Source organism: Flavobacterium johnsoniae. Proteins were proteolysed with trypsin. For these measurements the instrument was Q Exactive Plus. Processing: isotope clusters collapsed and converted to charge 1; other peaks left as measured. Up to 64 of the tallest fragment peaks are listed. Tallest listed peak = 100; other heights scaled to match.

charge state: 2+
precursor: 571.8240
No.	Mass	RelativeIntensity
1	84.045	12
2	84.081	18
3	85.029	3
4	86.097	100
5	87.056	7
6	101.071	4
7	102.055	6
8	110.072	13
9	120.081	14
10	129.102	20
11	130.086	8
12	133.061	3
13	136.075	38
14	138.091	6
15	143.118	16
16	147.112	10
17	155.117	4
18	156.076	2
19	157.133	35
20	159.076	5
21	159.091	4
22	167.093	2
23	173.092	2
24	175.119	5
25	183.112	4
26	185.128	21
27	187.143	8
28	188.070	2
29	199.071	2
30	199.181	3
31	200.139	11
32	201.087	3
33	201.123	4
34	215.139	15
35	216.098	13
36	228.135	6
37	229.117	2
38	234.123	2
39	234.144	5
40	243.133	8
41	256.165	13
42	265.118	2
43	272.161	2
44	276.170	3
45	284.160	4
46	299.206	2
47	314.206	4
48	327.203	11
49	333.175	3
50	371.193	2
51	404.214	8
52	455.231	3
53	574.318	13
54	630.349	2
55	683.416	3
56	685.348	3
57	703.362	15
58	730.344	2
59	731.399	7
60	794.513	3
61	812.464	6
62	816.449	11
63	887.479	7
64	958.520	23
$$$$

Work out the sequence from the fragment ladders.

The precursor at m/z 571.8240 with charge 2+ has a neutral mass of 1141.633 Da.

y series, read from the C-terminus, beginning at water plus a proton (19.018):
y1 147.112: +128.094 = K
y? 333.175: +186.063 = a gap, perhaps W, or A + D, or E + G
y? 404.214: +71.039 = A
y? 574.318: +170.104 = a gap, perhaps A + V, or G + L/I
y? 703.362: +129.044 = E
y? 816.449: +113.087 = L/I
y? 887.479: +71.030 = A
y? 958.520: +71.041 = A
Delta mass, final y ion to intact peptide (MH+): 184.12 = a gap, perhaps A + L/I

The b series is read from the N-terminus and starts from a proton (1.007):
b2 185.128: +184.121 = a gap, perhaps A + L/I
b3 256.165: +71.037 = A
b4 327.203: +71.038 = A

The steps fix [gap 184.121]AALE[gap 170.104]A[gap 186.063]K, where a mass stands for residues that they leave open. Any L could be I.

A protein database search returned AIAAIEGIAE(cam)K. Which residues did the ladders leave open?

The gap of 184.121 is AI, calculated 184.121.
The gap of 170.104 is GI, calculated 170.106.
The gap of 186.063 is E(cam), calculated 186.064.
Whole peptide: calculated 1141.634 Da, measured 1141.633.

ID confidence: 90%
Fragment annotation: 147.11: y(1), 333.18: y(2), 404.21: y(3), 574.32: y(5), 703.36: y(6), 816.45: y(7), 887.48: y(8), 958.52: y(9), 185.13: b(2), 256.17: b(3), 327.20: b(4), 129.10: y(1)-18, 130.09: y(1)-17, 685.35: y(6)-18, 157.13: a(2), 299.21: a(4), 215.14: IE-28 internal, 243.13: IE internal, 371.19: IAE(cam) internal, 84.05: imm E-18, 84.08: imm K-17, 86.10: imm L/I, 102.06: imm E